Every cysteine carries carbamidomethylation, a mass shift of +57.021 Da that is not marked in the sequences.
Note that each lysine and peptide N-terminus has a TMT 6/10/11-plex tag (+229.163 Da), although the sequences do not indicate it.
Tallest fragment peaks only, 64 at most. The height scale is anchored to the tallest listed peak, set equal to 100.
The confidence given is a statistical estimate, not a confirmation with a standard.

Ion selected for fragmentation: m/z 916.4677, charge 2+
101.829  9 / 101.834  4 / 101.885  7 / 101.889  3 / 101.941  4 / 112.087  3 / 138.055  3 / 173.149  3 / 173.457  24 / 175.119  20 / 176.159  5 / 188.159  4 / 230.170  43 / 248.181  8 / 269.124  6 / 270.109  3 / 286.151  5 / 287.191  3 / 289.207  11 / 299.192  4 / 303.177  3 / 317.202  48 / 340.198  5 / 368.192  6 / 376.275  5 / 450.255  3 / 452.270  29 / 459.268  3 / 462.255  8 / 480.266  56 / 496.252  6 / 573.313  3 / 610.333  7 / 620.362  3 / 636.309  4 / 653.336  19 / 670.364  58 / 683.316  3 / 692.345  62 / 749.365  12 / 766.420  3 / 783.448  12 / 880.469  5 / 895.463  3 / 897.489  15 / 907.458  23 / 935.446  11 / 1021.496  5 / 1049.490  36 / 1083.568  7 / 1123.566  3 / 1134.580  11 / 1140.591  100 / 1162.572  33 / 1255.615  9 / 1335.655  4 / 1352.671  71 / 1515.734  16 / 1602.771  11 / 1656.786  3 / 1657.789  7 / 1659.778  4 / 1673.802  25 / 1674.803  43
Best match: SYPDGWNLPGGGVQR
Match probability: 0.99
Calculated mass: 1830.9216 Da | Error: -0.4 ppm | Share of listed intensity explained: 79% | Order not fixed by the main ion series: G12-V13
Matched peaks: 1140.591 (y11) | 1352.671 (y13) | 692.345 (b4) | 670.364 (y7) | 480.266 (b2) | 317.202 (b1) | 230.170 (cleaved tag) | 1049.490 (b7) | 1162.572 (b8) | 452.270 (a2) | 907.458 (precursor-H2O(2+)) | 175.119 (y1) | 653.336 (y7-NH3) | 1515.734 (y14) | 897.489 (y9) | 783.448 (y8) | 749.365 (b5) | 289.207 (a1) | 935.446 (b6) | 1134.580 (a8) | 1255.615 (y12) | 462.255 (b2-H2O) | 1083.568 (y10) | 269.124 (int PGGG) | 496.252 (int PGGGVQ) | 368.192 (int PGGGV) | 286.151 (y2-NH3) | 1021.496 (a7) | 880.469 (y9-NH3) | 1335.655 (y13-NH3) | 1123.566 (y11-NH3) | 766.420 (y8-NH3) | 303.177 (y2) | 270.109 (int PDG) | 683.316 (int PDGWNL) | 573.313 (y6) | 459.268 (y4) | 112.087 (imm R-NH3)

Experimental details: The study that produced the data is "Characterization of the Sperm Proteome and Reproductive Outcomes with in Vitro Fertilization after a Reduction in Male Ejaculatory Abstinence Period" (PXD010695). The origin of the sample is Homo sapiens. The sample: material: sperm from semen; clinical group: normal. Digested with trypsin. Measured on Orbitrap Fusion (HCD).